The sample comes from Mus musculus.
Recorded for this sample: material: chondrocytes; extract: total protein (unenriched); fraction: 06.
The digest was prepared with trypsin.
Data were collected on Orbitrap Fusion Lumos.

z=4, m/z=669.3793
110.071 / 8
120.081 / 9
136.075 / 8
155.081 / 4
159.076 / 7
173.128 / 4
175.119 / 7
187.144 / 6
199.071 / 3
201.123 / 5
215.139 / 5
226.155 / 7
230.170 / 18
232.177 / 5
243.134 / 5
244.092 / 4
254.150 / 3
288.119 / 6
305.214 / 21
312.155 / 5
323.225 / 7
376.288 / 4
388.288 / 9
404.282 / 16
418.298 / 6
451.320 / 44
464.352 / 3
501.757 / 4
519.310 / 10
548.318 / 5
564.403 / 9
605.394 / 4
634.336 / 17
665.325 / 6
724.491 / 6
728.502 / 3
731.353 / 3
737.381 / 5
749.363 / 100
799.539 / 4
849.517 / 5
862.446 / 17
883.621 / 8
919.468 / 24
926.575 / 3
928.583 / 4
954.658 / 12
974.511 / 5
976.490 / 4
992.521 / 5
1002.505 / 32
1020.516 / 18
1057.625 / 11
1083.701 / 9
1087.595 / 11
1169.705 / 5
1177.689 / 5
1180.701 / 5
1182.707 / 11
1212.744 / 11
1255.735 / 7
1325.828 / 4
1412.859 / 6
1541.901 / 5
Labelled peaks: 451.320 y1+, 883.621 y2+, 954.658 y3+, 1083.701 y4+, 1212.744 y5+, 1325.828 y6+, 1412.859 y7+, 1541.901 y8+, 404.282 b1+, 519.310 b2+, 634.336 b3+, 749.363 b4+, 862.446 b5+, 919.468 b6+, 1020.516 b7+, 731.353 b4-H2O+, 1002.505 b7-H2O+, 376.288 a1+, 992.521 a7+, 159.076 int(GT), 173.128 int(SL-CO), 187.144 int(TI-CO), 201.123 int(SL), 215.139 int(TI), 243.134 int(IE), 305.214 intact tag
Candidate: [TMTpro]-VDDDLGTIESLEEAK[TMTpro]K[TMTpro]
Estimated probability: 0.99
Not ruled out: none in contention
Chemical formula: C98[13C]21H199N21[15N]6O40; Precursor mass error: -0.5 ppm; Explained intensity: 63%; Cleavages seen: 15 of 15; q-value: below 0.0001; Precursor neutral mass: 2673.488 Da; Order not shown by the fragments: none